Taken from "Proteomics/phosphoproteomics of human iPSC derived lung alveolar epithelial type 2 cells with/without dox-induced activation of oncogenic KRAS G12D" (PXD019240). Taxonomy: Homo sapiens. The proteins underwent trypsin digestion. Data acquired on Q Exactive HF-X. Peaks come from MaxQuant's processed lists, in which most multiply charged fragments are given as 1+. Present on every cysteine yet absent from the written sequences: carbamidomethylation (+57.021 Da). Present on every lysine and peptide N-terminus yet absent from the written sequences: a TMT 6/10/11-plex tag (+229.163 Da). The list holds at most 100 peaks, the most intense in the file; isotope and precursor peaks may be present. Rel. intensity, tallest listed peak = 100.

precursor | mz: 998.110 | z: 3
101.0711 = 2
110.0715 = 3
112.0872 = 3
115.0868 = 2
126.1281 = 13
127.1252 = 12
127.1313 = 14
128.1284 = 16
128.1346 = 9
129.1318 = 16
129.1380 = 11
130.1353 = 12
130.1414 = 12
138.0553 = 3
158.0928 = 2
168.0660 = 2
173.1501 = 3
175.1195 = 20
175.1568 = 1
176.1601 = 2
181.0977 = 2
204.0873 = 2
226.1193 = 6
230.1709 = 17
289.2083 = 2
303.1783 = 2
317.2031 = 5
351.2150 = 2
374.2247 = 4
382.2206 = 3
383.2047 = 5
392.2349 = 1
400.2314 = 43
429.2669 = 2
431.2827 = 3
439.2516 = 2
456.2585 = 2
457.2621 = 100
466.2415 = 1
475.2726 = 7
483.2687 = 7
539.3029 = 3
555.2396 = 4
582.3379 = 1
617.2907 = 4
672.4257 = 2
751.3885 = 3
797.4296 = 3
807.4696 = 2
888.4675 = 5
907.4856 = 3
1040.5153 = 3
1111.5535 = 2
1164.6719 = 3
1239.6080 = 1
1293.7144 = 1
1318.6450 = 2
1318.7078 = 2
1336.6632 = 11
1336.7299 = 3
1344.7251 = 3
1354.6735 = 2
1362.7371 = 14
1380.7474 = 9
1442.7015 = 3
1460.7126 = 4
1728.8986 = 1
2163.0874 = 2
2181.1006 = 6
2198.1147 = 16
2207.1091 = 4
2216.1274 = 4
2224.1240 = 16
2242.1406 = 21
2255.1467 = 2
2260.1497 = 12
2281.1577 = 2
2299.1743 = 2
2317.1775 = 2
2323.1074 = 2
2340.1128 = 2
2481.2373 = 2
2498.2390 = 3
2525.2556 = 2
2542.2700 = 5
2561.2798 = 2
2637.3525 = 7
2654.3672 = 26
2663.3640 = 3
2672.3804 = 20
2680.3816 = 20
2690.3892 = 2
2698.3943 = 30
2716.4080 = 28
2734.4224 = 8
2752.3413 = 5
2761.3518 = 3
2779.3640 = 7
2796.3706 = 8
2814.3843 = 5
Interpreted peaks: 101.0711: Imm-Q; 112.0872: Imm-R-NH3; 126.1281: reporter ion; 127.1252: reporter ion; 127.1313: reporter ion; 128.1284: reporter ion; 128.1346: reporter ion; 129.1318: reporter ion; 129.1380: reporter ion; 130.1353: reporter ion; 130.1414: reporter ion; 158.0928: y1-NH3; 175.1195: y1; 230.1709: cleaved tag; 289.2083: a1; 303.1783: y2; 317.2031: b1; 351.2150: internal-PPR; 374.2247: b2; 382.2206: y3-H2O; 383.2047: y3-NH3; 400.2314: y3; 457.2621: b3-H3PO4; 483.2687: y4-H3PO4; 555.2396: b3; 582.3379: y5-H3PO4; 797.4296: y7-H3PO4; 807.4696: b6-H3PO4; 1040.5153: y9-H3PO4; 1111.5535: y10-H3PO4; 1239.6080: y11-H3PO4; 1293.7144: b11-H3PO4; 1336.6632: y12-H3PO4; 1460.7126: b12-H3PO4; 2340.1128: y21-H3PO4
Rank 1: SGT[+79.9663]PPRQGSITS[+79.9663]PQANEQSVT[+79.9663]PQR - fairly confident, 95%
Modifications: phosphorylation on T3, phosphorylation on S12 and phosphorylation on T21
Formula: C111[13C]4H194N36[15N]O50P3
Monoisotopic mass: 2991.3093 Da
Explained intensity: 49%
Precursor neutral mass: 2991.308 Da